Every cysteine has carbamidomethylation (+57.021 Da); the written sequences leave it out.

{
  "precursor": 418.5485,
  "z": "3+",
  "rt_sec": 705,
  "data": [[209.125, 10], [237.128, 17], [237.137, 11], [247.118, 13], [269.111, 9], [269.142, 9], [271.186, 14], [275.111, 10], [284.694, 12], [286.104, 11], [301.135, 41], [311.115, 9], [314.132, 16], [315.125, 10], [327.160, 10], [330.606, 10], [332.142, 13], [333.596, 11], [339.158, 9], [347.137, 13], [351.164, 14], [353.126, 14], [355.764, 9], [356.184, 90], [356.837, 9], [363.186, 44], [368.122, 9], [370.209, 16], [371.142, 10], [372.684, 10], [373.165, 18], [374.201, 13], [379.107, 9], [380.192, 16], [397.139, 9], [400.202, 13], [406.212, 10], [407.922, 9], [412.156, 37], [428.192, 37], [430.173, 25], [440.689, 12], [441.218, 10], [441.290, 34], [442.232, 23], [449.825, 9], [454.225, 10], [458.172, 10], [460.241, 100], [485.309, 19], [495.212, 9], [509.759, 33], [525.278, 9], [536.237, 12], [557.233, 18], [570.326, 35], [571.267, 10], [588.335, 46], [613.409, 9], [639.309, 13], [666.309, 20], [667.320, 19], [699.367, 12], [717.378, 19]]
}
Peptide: HVHYEKPSEK (confidence 0.99)
Monoisotopic mass: 1252.6200 Da
Error: +2.9 ppm
Intensity explained: 40%
Bonds covered: 6 of 9
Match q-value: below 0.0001
Measured neutral mass: 1252.624 Da
Residues whose order the peaks leave open: H1-V2, S8-K10
Peak assignments:
ion	m/z
b_2+	237.137
internal PSE	314.132
b_3-H2O+	356.184
y_3+	363.186
b_3+	374.201
internal VHY	400.202
internal HYE	430.173
y_4-H2O+	442.232
y_4+	460.241
y_5-H2O+	570.326
y_5+	588.335
b_5+	666.309
y_6-H2O+	699.367
y_6+	717.378

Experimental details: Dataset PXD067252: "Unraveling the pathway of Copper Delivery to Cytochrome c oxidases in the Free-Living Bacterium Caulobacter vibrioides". The sample was obtained from Caulobacter vibrioides NA1000. The digest was prepared with trypsin. Note that the instrument was timsTOF Pro.